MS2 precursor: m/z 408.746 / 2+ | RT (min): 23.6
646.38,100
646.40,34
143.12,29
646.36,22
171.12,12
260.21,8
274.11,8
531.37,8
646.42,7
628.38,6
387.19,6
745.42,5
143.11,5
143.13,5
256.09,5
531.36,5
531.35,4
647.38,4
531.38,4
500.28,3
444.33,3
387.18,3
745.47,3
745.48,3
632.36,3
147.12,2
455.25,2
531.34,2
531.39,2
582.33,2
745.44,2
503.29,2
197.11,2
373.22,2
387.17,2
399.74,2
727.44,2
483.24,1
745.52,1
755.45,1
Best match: AVDSALIK
Reliability: almost certain
Also possible: none
Modified residues: none
Calculated monoisotopic mass: 815.4753 Da
Matched intensity: 60%
Bond coverage: 6 of 7
Neutral mass: 815.477 Da
Ion assignments: a2 = 143.12; y1 = 147.12; b2 = 171.12; DSA-H2O internal = 256.09; y2 = 260.21; DSA internal = 274.11; y7++ = 373.22; DSAL internal = 387.19; prec-H2O++ = 399.74; y4 = 444.33; y5 = 531.35; y6-H2O = 628.38; y6 = 646.38; y6 M+1 = 647.38; y7-H2O = 727.44; y7 = 745.44

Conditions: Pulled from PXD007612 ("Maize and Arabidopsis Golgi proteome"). Species in the dataset: Arabidopsis thaliana and Zea mays. Sucrose-gradient flotation centrifugation of membranes, optional free-flow electrophoresis fractionation, acetone precipitation, overnight trypsin digestion; nanoLC on C18 ChromXP trap and analytical columns (120 min) coupled to a TripleTOF 5600 plus. Cleaved with trypsin. The measurements were made on TripleTOF 5600.